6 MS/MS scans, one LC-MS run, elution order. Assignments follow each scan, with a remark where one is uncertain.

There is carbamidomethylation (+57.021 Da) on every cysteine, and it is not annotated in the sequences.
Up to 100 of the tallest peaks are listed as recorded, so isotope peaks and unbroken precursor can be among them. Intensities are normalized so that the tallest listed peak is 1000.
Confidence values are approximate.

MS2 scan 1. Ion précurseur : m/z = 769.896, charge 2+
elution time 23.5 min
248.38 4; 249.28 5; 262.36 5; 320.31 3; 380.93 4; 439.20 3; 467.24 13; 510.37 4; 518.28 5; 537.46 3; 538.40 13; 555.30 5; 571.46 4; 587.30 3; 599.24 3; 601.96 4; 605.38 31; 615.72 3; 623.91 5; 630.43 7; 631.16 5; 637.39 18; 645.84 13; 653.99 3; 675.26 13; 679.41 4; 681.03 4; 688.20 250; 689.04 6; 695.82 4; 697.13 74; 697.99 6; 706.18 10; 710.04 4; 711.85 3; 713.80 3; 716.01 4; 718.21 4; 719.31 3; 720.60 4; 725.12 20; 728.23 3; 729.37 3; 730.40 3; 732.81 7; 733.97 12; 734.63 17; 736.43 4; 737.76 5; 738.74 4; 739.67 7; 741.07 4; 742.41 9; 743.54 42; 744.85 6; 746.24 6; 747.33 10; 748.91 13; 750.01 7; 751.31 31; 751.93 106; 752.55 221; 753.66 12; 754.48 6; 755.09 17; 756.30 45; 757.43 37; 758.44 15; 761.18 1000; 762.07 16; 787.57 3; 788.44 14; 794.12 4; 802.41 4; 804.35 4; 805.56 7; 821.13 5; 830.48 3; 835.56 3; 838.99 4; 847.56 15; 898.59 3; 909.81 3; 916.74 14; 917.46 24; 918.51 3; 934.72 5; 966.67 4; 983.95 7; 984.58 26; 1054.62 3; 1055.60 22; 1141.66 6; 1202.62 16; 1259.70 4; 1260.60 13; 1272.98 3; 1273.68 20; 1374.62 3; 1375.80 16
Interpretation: QHAFAHIESHLDK(+6), 0.99
Intensity explained: 47% | Bond coverage: 3 of 12 | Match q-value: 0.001 | Observed mass: 1537.777 Da
Marked peaks:
* 761.18 = precursor-H2O++
* 697.13 = y12-H2O++
* 605.38 = y5+
* 984.58 = y8+
* 917.46 = b8-NH3+
* 1055.60 = y9+
* 918.51 = b8-NH3+ isotope

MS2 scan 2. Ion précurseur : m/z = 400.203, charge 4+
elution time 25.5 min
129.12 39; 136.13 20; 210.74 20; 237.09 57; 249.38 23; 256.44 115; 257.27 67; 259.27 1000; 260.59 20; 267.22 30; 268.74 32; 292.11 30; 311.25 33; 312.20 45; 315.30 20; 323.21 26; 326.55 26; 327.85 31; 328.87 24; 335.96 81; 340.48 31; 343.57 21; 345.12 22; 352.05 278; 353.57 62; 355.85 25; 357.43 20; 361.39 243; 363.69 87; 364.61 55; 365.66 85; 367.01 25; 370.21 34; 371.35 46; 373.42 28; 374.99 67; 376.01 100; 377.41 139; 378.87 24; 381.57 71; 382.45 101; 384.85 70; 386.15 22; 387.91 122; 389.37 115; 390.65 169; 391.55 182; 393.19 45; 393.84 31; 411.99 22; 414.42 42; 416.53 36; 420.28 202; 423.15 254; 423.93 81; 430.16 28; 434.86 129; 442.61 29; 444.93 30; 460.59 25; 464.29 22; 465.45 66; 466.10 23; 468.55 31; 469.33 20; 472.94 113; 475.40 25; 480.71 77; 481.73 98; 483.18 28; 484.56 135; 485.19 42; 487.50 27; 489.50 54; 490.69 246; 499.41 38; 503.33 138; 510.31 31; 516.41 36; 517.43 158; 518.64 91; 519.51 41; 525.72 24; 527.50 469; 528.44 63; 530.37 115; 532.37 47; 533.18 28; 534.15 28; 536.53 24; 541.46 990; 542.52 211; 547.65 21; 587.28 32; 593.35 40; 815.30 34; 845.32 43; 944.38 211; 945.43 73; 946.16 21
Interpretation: HEYYHDVHPPLGK(+6), 0.99
Intensity explained: 45% | Bond coverage: 9 of 12 | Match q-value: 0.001 | Protein: Dolichyl-phosphate-mannose--protein mannosyltransferase 6 (PMT6, P42934) | Position in protein: 107-119 | Observed mass: 1596.783 Da
Marked peaks:
* 259.27 = y5++
* 541.46 = b8++
* 423.15 = b6++
* 361.39 = b8+++
* 944.38 = b7+
* 420.28 = y4+
* 517.43 = y5+
* 377.41 = y7++
* 503.33 = y9++
* 434.86 = y8++
* 472.94 = b7++
* 365.66 = b5++
* 335.96 = y9+++
* 945.43 = b7+ isotope
* 845.32 = b6+
* 593.35 = b4+
* 267.22 = b2+
* 430.16 = b3+
* 323.21 = y3+

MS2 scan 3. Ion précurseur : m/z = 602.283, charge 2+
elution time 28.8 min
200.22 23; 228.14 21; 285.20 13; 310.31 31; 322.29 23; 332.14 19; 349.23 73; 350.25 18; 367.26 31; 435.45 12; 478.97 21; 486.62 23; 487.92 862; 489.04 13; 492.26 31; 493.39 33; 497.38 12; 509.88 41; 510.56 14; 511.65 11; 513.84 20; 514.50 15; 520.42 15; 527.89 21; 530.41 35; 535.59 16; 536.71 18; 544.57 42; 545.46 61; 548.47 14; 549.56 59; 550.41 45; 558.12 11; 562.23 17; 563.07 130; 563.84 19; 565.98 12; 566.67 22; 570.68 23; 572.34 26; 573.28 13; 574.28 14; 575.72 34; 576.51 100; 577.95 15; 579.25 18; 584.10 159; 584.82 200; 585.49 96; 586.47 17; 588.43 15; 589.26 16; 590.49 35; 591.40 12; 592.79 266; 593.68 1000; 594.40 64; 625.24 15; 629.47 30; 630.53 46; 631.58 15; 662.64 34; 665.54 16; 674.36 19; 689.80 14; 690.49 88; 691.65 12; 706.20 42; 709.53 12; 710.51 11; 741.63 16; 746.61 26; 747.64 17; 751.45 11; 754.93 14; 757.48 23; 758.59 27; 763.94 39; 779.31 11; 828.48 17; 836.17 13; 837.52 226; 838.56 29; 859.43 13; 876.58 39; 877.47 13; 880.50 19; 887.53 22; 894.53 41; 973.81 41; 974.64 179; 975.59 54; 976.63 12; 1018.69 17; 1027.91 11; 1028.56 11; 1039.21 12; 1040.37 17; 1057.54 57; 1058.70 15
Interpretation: NDHFCTLYK(+6), 0.95
Intensity explained: 49% | Bond coverage: 5 of 8 | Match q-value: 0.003 | Protein: Uncharacterized protein YGL082W (YGL082W, P53155) | Position in protein: 214-222 | Observed mass: 1202.551 Da
Marked peaks:
* 593.68 = precursor-H2O++
* 487.92 = y7++
* 837.52 = y6+
* 974.64 = y7+
* 690.49 = y5+
* 349.23 = b3-H2O+
* 545.46 = y8++
* 975.59 = y7+ isotope
* 530.41 = y4+
* 367.26 = b3+
* 838.56 = y6+ isotope
* 757.48 = b6-H2O+
* 691.65 = y5+ isotope

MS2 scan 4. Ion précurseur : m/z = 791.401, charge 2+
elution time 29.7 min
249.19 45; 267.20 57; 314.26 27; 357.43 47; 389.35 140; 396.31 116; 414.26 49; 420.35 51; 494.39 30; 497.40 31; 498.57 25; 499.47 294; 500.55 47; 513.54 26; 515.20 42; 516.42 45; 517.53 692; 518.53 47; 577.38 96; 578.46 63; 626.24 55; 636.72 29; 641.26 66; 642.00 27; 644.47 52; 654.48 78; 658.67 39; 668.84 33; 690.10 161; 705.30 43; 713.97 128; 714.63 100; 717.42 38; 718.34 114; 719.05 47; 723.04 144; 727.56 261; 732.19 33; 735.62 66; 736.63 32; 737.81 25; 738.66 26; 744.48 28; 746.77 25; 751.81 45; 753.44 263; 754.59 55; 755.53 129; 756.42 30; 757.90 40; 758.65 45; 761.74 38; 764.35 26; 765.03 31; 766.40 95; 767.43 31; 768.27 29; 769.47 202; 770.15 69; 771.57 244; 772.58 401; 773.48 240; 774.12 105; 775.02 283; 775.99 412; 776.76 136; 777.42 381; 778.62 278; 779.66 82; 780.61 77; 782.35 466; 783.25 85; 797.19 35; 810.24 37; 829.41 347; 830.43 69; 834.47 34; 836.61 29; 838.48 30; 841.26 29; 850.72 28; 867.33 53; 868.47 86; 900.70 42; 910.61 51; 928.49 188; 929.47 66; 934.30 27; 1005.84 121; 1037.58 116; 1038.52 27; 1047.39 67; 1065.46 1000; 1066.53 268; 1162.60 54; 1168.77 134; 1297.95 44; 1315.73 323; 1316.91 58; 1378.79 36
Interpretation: HEFYHDVHPPLGK(+6), 0.99
Intensity explained: 47% | Bond coverage: 9 of 12 | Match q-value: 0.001 | Observed mass: 1580.787 Da
Marked peaks:
* 1065.46 = b8+
* 517.53 = y5+
* 782.35 = precursor-H2O++
* 829.41 = b6+
* 1315.73 = y11+
* 499.47 = y5-H2O+
* 1066.53 = b8+ isotope
* 753.44 = y7+
* 928.49 = b7+
* 723.04 = y12++
* 1168.77 = y10+
* 1005.84 = y9+
* 1037.58 = a8+
* 396.31 = b3-H2O+
* 577.38 = b4+
* 868.47 = y8+
* 654.48 = y6+
* 830.43 = b6+ isotope
* 929.47 = b7+ isotope
* 1316.91 = y11+ isotope
* 267.20 = b2+
* 754.59 = y7+ isotope
* 1162.60 = b9+
* 420.35 = y4+
* 414.26 = b3+
* 500.55 = y5-H2O+ isotope
* 518.53 = y5+ isotope
* 249.19 = b2-H2O+

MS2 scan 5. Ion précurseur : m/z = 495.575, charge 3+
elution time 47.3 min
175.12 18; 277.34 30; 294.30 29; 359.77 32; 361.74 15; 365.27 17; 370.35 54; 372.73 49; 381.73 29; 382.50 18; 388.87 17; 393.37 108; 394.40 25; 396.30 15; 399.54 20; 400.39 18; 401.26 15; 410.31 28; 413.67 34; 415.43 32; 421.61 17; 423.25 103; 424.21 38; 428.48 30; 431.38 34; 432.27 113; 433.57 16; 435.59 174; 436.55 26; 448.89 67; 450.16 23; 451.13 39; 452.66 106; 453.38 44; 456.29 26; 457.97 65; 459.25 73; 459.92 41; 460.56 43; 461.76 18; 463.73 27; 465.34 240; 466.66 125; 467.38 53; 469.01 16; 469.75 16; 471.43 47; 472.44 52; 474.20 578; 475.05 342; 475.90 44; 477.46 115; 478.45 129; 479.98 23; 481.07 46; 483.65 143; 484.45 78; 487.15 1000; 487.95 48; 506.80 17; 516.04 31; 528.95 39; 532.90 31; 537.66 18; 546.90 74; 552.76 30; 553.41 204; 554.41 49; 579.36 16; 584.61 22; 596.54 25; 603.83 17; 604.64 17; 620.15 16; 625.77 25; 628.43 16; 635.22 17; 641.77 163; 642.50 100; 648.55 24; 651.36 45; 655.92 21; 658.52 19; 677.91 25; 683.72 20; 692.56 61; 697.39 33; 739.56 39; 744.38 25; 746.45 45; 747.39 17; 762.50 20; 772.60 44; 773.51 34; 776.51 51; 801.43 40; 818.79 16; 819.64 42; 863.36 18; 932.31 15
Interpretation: TTDHQYWCVLR(+6), 0.80
Observed mass: 1483.703 Da
Marked peaks:
* 553.41 = y4+
* 641.77 = y9++
* 466.66 = b7++
* 393.37 = y3+
* 554.41 = y4+ isotope
* 746.45 = b6+
* 294.30 = y2+
* 394.40 = y3+ isotope
* 747.39 = b6+ isotope

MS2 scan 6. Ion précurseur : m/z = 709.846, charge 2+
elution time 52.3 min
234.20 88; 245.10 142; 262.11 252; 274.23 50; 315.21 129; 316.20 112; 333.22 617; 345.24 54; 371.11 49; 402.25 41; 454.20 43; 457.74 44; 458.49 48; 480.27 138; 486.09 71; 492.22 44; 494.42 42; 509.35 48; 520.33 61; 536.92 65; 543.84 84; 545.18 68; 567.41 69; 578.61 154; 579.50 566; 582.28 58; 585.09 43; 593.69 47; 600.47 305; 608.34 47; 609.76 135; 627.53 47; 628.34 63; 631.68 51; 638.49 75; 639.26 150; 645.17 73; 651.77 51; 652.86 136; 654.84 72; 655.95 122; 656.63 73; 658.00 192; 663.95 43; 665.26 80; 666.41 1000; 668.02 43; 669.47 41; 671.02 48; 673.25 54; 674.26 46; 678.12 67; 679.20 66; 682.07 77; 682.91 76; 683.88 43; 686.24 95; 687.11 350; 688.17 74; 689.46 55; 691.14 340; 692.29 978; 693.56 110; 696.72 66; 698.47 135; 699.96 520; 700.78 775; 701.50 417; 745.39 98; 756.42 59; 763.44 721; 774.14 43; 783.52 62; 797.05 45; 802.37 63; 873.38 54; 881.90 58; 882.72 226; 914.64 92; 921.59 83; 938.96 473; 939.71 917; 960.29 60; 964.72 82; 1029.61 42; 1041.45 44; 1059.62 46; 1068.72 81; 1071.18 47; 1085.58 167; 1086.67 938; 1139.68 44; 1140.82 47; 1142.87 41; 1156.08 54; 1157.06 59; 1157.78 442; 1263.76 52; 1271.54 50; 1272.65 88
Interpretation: NFAFGLYNDSHK(+6), 0.98
Intensity explained: 37% | Bond coverage: 6 of 11 | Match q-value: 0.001 | Protein: BolA-like protein 1 (BOL1, Q3E793) | Position in protein: 29-40 | Observed mass: 1417.677 Da
Marked peaks:
* 1086.67 = y9+
* 939.71 = y8+
* 700.78 = precursor-H2O++
* 333.22 = b3+
* 579.50 = y10++
* 1157.78 = y10+
* 262.11 = b2+
* 882.72 = y7+
* 245.10 = b2-NH3+
* 480.27 = b4+
* 652.86 = y11++
* 315.21 = b3-H2O+
* 234.20 = a2+
* 543.84 = y9++
* 921.59 = y8-H2O+
* 1068.72 = y9-H2O+
* 520.33 = b5-NH3+
* 509.35 = a5+
* 1139.68 = y10-H2O+
* 492.22 = y4+

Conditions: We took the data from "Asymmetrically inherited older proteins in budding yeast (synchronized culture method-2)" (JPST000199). This sample is of Saccharomyces cerevisiae origin. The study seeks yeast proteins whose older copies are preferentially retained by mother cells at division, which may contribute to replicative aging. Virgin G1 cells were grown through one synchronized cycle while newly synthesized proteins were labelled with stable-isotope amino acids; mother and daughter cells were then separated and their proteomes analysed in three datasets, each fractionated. Recorded for this sample: run type: fraction series; material: daughter cells; time: one synchronized cell cycle from virgin G1 cells; fraction: 14. The digest was prepared with trypsin. Spectra from LTQ Orbitrap. MS2 resolution: low (0.5 m/z tolerance).